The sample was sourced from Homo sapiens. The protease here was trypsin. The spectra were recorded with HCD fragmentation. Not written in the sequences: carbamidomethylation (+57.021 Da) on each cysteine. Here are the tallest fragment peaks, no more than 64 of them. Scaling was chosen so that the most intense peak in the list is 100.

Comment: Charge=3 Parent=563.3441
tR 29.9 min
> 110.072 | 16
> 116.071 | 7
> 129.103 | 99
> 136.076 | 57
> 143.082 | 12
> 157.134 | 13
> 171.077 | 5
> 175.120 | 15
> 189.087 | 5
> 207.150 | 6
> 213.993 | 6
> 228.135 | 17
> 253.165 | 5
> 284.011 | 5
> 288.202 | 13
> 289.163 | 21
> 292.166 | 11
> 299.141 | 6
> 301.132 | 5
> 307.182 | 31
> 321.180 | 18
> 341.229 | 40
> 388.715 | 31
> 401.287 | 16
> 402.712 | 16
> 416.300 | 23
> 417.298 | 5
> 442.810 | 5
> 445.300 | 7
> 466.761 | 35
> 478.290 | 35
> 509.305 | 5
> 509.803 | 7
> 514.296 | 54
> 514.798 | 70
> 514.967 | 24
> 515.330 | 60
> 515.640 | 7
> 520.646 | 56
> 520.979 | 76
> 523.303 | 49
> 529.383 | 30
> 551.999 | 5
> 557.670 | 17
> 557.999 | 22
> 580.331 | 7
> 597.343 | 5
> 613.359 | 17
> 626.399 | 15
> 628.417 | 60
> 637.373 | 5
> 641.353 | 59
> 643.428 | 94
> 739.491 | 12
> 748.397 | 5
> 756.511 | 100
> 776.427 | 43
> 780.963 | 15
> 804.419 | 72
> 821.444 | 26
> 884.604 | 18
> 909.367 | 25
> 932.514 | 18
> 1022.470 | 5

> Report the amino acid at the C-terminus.
Lysine, i.e. K.

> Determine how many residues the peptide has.
A total of 13 residues.

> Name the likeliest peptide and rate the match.
ALRHYYKLNIIRK
Probability correct: 99%

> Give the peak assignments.
110.072: imm. H, 129.103: y1-18, 136.076: imm. Y, 157.134: a2, 228.135: LN internal, 292.166: YK internal, 301.132: HY internal, 321.180: b5^2, 341.229: b3, 402.712: b6^2, 416.300: y3, 442.810: y7^2, 466.761: b7^2, 478.290: b4, 514.296: b8-18^2, 514.798: b8-18^2 isotope, 523.303: b8^2, 529.383: y4, 557.670: prec-17^3, 557.999: prec-17^3 isotope, 613.359: a5, 626.399: y5-17, 641.353: b5, 643.428: y5, 739.491: y6-17, 756.511: y6, 776.427: a6, 804.419: b6, 884.604: y7, 932.514: b7